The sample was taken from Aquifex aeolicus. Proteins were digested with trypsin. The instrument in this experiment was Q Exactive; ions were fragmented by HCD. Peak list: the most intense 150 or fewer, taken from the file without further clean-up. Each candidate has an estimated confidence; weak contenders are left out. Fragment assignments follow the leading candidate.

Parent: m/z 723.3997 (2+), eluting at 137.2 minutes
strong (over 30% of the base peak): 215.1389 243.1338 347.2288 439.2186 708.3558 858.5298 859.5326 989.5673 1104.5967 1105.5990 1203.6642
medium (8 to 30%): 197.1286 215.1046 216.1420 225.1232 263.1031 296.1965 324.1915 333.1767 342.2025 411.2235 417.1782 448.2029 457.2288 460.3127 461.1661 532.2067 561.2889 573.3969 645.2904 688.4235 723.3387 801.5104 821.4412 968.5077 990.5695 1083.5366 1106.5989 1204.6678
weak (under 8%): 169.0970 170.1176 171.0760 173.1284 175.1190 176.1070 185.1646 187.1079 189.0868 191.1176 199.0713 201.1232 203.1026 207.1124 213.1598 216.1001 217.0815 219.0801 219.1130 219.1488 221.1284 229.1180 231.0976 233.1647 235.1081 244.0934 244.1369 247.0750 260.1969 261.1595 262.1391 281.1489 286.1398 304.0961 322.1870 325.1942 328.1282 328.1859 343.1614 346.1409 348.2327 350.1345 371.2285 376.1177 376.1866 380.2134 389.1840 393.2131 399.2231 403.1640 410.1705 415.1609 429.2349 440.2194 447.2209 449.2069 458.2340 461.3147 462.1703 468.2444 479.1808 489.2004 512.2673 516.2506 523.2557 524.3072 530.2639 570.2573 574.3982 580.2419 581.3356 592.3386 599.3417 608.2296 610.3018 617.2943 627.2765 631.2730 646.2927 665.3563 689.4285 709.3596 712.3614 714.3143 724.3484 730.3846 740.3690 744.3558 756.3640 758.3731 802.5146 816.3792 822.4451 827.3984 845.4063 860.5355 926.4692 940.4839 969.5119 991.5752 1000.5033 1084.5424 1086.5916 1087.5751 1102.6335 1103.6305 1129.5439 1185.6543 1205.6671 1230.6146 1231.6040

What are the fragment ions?
260.20	y2+
347.23	y3+
460.31	y4+
573.40	y5+
688.42	y6+
801.51	y7+
858.53	y8+
989.57	y9+
1104.60	y10+
1203.66	y11+
243.13	b2+
342.20	b3+
457.23	b4+
645.29	b6+
758.37	b7+
1086.59	y10-H2O+
1087.58	y10-NH3+
1185.65	y11-H2O+
225.12	b2-H2O+
324.19	b3-H2O+
439.22	b4-H2O+
570.26	b5-H2O+
627.28	b6-H2O+
740.37	b7-H2O+
215.14	a2+
429.23	a4+
617.29	a6+
730.38	a7+
173.13	internal IS-CO
185.16	internal LV-CO
187.11	internal VD-CO
201.12	internal IS
213.16	internal LV
215.10	internal VD
219.08	internal DM-CO
229.12	internal ID
247.08	internal DM
286.14	internal GID
304.10	internal DMG
328.19	internal LVD
346.14	internal VDM
399.22	internal GIDI
403.16	internal VDMG
417.18	internal DMGI
216.14	a2+ iso1
244.14	b2+ iso1
325.19	b3-H2O+ iso1
348.23	y3+ iso1
440.22	b4-H2O+ iso1
458.23	b4+ iso1
461.31	y4+ iso1
574.40	y5+ iso1
646.29	b6+ iso1
689.43	y6+ iso1
802.51	y7+ iso1
859.53	y8+ iso1
860.54	y8+ iso2
990.57	y9+ iso1
991.58	y9+ iso2
1105.60	y10+ iso1
1106.60	y10+ iso2
1204.67	y11+ iso1
1205.67	y11+ iso2

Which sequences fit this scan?
1) ELVDMGIDIISIK [0.99]
Apparently also in the isolation window: ESFDFIFIDADK, charge 2, m/z 723.84; its peaks: b2+ 217.08, y2+ 262.14, y3+ 333.18, y4+ 448.20, b4+ 479.18, y5+ 561.29, y6+ 708.36, y7+ 821.44, y8+ 968.51, y9+ 1083.54